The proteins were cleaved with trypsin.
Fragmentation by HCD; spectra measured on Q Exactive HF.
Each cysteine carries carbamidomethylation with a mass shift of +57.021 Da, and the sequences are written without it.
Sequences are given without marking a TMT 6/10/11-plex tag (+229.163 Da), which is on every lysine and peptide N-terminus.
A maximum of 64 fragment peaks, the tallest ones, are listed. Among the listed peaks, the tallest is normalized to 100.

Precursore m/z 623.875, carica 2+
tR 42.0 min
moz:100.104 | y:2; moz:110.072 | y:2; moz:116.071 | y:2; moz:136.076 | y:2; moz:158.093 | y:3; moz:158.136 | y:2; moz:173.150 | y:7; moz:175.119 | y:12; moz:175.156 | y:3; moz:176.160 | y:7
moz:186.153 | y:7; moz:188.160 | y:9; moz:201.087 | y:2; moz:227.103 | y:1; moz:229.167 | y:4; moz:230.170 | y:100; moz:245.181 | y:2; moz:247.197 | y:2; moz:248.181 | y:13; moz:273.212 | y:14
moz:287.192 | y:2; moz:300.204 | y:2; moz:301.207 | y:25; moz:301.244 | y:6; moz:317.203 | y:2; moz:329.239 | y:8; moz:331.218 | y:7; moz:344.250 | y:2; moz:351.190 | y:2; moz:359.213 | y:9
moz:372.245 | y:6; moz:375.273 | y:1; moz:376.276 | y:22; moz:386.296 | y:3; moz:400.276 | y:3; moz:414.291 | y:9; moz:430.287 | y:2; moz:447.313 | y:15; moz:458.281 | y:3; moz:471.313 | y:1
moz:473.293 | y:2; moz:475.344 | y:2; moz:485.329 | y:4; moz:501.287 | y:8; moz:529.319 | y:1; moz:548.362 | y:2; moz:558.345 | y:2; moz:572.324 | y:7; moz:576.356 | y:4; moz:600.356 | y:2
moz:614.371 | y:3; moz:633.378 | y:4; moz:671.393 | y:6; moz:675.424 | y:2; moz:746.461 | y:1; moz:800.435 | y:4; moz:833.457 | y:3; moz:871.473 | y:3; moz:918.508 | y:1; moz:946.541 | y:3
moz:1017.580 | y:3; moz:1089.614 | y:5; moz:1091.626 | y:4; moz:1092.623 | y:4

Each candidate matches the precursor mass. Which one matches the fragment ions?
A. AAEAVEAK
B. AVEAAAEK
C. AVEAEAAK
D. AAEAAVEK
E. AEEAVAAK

Answer A: AAEAVEAK.

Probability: 98%
Annotation: cleaved tag = 230.170, b1 = 301.207, y1 = 376.276, y2 = 447.313, a1 = 273.212, b3 = 501.287, b4 = 572.324, b2 = 372.245, b5 = 671.393, b6 = 800.435, y3 = 576.356, y7 = 946.541, b7 = 871.473, a3 = 473.293, y3-H2O = 558.345, a2 = 344.250, y2-NH3 = 430.287, y4 = 675.424, y5 = 746.461